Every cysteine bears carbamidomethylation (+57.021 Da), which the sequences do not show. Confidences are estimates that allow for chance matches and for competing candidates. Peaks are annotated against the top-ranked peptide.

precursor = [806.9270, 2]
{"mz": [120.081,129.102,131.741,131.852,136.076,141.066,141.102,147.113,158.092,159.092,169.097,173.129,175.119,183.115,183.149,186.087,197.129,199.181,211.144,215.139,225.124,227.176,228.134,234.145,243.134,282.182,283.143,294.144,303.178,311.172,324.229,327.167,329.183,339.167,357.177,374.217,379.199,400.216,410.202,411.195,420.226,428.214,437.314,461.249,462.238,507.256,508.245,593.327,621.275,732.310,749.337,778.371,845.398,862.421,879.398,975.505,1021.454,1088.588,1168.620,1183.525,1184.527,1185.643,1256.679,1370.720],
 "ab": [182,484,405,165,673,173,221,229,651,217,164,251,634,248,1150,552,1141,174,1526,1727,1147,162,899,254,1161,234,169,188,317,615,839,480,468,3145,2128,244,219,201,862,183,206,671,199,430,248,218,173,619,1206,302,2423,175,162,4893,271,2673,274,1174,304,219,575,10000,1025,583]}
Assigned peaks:
- 175.119: y1 +R
- 303.178: y3 +GA
- 374.217: y4 +A
- 461.249: y5 +S
- 621.275: y6 +C
- 749.337: y7 +Q
- 862.421: y8 +L
- 975.505: y9 +I
- 1088.588: y10 +L
- 1185.643: y11 +P
- 593.327: y11++
- 1256.679: y12 +A
- 1370.720: y13 +N
- 243.134: b2 +EL
- 357.177: b3 +N
- 428.214: b4 +A
- 158.092: y1-NH3
- 732.310: y7-NH3
- 845.398: y8-NH3
- 1168.620: y11-NH3
- 225.124: b2-H2O
- 339.167: b3-H2O
- 410.202: b4-H2O
- 507.256: b5-H2O
- 508.245: b5-NH3
- 215.139: a2
- 329.183: a3
- 400.216: a4
- 141.102: internal-AP-CO
- 169.097: internal-AP
- 183.149: internal-PL-CO
- 186.087: internal-NA
- 199.181: internal-LI-CO
- 211.144: internal-PL
- 227.176: internal-LI
- 228.134: internal-LN
- 282.182: internal-APL
- 283.143: internal-NAP
- 324.229: internal-PLI
- 437.314: internal-PLIL
Candidates:
1. ELNAPLILQCSAGAR (confidence 99%)
Modifications: only the fixed ones
Monoisotopic mass: 1611.8403 Da
Matched intensity: 85%
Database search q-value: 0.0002
Measured neutral mass: 1611.839 Da
Order not shown by the fragments: E1-L2, G13-A14

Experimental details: The protein sample was treated with trypsin for digestion. Note that the data were acquired on Q Exactive HF with HCD fragmentation.